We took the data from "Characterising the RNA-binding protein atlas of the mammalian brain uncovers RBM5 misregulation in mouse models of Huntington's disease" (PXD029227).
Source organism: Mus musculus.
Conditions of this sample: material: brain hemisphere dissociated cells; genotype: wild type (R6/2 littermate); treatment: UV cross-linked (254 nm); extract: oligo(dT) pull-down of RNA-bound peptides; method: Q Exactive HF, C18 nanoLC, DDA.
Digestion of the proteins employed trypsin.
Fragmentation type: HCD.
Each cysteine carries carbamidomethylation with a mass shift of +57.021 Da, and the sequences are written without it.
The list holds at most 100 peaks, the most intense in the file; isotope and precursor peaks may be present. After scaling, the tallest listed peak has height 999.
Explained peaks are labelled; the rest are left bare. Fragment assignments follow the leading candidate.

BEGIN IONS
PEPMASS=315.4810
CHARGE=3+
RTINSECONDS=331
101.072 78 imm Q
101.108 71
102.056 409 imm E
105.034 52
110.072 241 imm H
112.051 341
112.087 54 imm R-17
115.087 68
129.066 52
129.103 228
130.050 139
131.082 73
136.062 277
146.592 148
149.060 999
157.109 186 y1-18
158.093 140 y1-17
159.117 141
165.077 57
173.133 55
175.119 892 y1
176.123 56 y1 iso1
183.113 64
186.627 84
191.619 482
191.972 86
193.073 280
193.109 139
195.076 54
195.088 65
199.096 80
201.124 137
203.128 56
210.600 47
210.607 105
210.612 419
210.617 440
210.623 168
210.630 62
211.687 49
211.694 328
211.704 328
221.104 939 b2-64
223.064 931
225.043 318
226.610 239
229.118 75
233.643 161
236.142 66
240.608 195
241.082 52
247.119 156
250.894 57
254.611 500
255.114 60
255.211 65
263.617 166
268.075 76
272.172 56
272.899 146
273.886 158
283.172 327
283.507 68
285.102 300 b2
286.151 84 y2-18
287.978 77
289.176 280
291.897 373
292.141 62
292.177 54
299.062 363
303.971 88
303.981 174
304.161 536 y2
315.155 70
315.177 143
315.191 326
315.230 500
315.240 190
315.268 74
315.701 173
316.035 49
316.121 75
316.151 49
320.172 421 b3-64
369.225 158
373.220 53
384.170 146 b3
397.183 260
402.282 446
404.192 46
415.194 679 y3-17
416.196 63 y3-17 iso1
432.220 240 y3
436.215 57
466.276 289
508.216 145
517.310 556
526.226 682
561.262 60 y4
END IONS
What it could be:
  M(+15.99)HVEQER: firm
Mods: oxidation on M1; Chemical formula: C37H61N13O14S; Calculated mass: 943.4182 Da; Error: +3.2 ppm; Matched intensity: 26%; Species: Mus musculus; Precursor neutral mass: 943.421 Da; Order not shown by the fragments: M1-H2